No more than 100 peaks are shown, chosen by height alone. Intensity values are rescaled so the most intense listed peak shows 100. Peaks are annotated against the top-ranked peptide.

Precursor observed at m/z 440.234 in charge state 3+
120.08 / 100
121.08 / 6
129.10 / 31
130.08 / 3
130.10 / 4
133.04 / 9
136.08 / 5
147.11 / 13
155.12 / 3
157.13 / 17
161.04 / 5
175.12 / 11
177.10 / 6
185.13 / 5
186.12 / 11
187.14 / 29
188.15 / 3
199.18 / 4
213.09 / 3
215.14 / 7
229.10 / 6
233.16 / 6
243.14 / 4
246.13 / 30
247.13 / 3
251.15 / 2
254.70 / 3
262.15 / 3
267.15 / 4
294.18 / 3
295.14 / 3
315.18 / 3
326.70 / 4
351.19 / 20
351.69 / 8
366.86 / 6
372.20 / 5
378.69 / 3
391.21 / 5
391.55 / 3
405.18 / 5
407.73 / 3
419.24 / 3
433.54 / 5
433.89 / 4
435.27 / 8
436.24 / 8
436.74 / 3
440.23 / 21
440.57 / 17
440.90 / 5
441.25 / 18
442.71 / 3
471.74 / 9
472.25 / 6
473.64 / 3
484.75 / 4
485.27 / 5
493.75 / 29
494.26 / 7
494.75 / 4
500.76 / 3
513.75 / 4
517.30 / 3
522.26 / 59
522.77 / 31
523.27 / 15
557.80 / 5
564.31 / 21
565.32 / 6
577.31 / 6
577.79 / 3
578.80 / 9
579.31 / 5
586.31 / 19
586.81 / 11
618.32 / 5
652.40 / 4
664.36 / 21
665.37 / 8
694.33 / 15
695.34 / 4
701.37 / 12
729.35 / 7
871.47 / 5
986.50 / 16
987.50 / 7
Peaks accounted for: y1 +R = 175.12 | y3 +FL = 435.27 | y4 +E = 564.31 | y5 +H = 701.37 | y5^2+ = 351.19 | y6^2+ +I = 407.73 | y7 +G = 871.47 | y7^2+ = 436.24 | y8 +D = 986.50 | y8^2+ = 493.75 | y9^2+ +K = 557.80 | y10^2+ +G = 586.31 | y10^3+ = 391.21 | b6 = 618.32 | b8^2+ +HE = 442.71 | y8-H2O^2+ = 484.75 | y10-H2O^2+ = 577.31 | b3-H2O = 315.18 | a2 = 177.10 | p^3+ = 440.23 | internal GK = 186.12 | internal IH = 251.15 | imm F = 120.08 | imm F M+1 = 121.08 | y5^2+ M+1 = 351.69 | y7^2+ M+1 = 436.74 | p^3+ M+1 = 440.57 | p^3+ M+2 = 440.90 | y8^2+ M+1 = 494.26 | y8^2+ M+2 = 494.75 | y10^2+ M+1 = 586.81 | y8 M+1 = 987.50
Top candidate: FGKDGIHEFLR (high, 99%)
Mods: none | Formula: C61H91N17O16 | Cleavages seen: 9 of 10 | Protein match: Protein disulfide-isomerase A6 homolog (pdi-6, Q11067) | Location: 379-389 | Protein's organism: Caenorhabditis elegans | Measured neutral mass: 1317.680 Da | Order taken from the database: F9-L10

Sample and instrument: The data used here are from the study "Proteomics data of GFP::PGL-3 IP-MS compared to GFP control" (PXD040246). Sample source (organism): Caenorhabditis elegans. Immunoprecipitation-mass spectrometry was used to identify protein components of PGL granules in heat-stressed Caenorhabditis elegans embryos. GFP::PGL-3 was pulled down with GFP-Trap beads from extracts of embryos grown at 26 °C and compared with a GFP-only control pull-down. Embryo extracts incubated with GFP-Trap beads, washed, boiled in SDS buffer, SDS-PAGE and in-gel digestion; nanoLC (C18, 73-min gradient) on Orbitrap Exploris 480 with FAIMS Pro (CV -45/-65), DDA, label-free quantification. Sample details: material: embryos; treatment: heat stress (26 °C); extract: GFP-Trap immunoprecipitation. The digesting enzyme was trypsin. Fragmentation by HCD; spectra measured on Orbitrap Exploris 480.